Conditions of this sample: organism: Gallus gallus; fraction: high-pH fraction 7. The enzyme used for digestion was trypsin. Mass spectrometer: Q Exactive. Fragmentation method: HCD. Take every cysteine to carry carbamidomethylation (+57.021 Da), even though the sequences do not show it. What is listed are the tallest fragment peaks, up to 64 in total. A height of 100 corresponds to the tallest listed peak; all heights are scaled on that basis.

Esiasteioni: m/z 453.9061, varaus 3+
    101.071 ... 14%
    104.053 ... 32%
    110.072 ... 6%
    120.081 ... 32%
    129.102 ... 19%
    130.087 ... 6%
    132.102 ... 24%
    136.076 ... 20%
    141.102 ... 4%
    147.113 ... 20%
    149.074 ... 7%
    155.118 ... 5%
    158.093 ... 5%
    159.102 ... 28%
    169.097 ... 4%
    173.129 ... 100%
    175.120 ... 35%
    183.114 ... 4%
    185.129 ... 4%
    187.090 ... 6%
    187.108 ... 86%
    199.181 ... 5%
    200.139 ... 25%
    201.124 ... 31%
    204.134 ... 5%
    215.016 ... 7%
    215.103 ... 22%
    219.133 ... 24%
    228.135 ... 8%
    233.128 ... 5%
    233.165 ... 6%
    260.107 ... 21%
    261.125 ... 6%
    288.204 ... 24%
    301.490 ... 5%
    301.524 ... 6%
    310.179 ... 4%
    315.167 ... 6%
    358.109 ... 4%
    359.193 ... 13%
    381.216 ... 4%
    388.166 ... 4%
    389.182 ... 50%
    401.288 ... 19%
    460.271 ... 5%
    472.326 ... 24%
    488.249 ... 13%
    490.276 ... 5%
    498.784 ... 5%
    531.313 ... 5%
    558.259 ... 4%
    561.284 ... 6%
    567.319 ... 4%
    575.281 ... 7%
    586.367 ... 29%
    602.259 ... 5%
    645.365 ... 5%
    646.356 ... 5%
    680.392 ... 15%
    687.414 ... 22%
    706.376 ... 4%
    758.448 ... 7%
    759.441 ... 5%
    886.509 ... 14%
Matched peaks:
ion	m/z
y(1)	175.120
y(2)	288.204
y(3)	401.288
y(4)	472.326
y(5)	586.367
y(6)	687.414
y(7)	758.448
y(8)	886.509
b(2)	215.103
b(5)	602.259
y(1)-NH3	158.093
y(9)-H2O++	498.784
a(2)	187.108
internal-MQQ	388.166
Imm-Q	101.071
Imm-M	104.053
Sequences that fit:
  DVMQQATNAILR, probability 99%
Elemental formula: C56H98N18O19S; Calculated monoisotopic mass: 1358.6976 Da; Explained intensity: 36%; Cleavages seen: 9 of 11; Order not fixed by the main ion series: D1-V2, M3-Q4